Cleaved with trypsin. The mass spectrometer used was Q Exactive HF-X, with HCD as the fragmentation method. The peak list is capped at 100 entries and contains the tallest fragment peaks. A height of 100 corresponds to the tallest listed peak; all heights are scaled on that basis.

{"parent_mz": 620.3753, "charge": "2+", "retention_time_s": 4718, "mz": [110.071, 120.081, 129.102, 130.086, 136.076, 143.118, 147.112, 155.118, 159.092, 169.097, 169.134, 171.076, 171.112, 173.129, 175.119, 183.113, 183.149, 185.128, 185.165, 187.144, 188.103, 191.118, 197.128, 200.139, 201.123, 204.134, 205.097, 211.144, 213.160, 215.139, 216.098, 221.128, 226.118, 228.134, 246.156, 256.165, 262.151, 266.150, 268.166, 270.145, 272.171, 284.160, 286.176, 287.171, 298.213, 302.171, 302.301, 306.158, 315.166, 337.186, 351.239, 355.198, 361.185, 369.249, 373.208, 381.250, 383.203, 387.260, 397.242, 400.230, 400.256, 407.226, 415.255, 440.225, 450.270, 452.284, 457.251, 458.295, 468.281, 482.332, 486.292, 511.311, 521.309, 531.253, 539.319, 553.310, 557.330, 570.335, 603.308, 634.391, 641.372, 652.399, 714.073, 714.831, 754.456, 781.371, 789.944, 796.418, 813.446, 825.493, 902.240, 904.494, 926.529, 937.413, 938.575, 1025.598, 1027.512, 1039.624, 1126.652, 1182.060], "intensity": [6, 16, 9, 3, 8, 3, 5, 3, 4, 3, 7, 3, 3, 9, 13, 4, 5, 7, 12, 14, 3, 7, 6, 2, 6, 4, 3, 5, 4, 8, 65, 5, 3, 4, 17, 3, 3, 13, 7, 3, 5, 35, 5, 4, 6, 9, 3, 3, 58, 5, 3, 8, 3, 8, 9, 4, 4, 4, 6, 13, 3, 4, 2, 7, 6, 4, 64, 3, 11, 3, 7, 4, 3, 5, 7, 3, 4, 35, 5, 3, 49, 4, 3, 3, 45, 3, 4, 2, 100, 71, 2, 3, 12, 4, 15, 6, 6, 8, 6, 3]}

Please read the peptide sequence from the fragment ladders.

Taking the precursor at m/z 620.3753 with its charge of 2+, we get a neutral mass of 1238.736 Da.

y ladder, starting at 19.018 for water plus a proton, read from the C-terminus:
y1 175.119: +156.101 = R
y3 400.230: +225.111 = possibly P + Q
y4 457.251: +57.021 = G
y5 570.335: +113.084 = L/I
y6 641.372: +71.037 = A
y7 754.456: +113.084 = L/I
y8 825.493: +71.037 = A
y9 938.575: +113.082 = L/I
y10 1039.624: +101.049 = T
y11 1126.652: +87.028 = S
Step from the final y ion to the whole peptide (MH+): 113.09 = L/I

Take a proton (1.007) as the start and read the b series from the N-terminus:
b2 201.123: +200.116 = possibly L/I + S, or T + V
b3 302.171: +101.048 = T
b4 415.255: +113.084 = L/I
b5 486.292: +71.037 = A

Putting the steps together: LSTLALALG[gap 225.111]R. This is not a full sequence. L is written for L/I.

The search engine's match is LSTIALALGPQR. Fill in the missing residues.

- PQ: calculated 225.111, observed 225.111
The whole peptide comes to 1238.735 Da, against 1238.736 measured.

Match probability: 0.99
Peak assignments:
143.118,internal-LG-CO
171.112,internal-LG
173.129,a2
175.119,y1
183.113,b2-H2O
185.128,internal-IA
187.144,internal-TI-CO
197.128,internal-TI-H2O
201.123,b2
215.139,internal-TI
226.118,internal-PQ
256.165,internal-ALA
268.166,internal-LGP
284.160,b3-H2O
286.176,internal-TIA
298.213,internal-IAL
302.171,b3
369.249,internal-IALA
373.208,internal-STIA
383.203,y3-NH3
387.260,a4
397.242,b4-H2O
400.230,y3
415.255,b4
440.225,y4-NH3
457.251,y4
458.295,a5
468.281,b5-H2O
486.292,b5
511.311,y10-H2O²⁺
553.310,y5-NH3
570.335,y5
641.372,y6
652.399,b7-H2O
754.456,y7
825.493,y8
938.575,y9
1039.624,y10
1126.652,y11
Likely also present: TNVIPIIEDAR/2 at m/z 620.85, with b2 216.098, y2 246.156, b3 315.166, y3 361.185, y5 603.308, y7 813.446, y8 926.529, y9 1025.598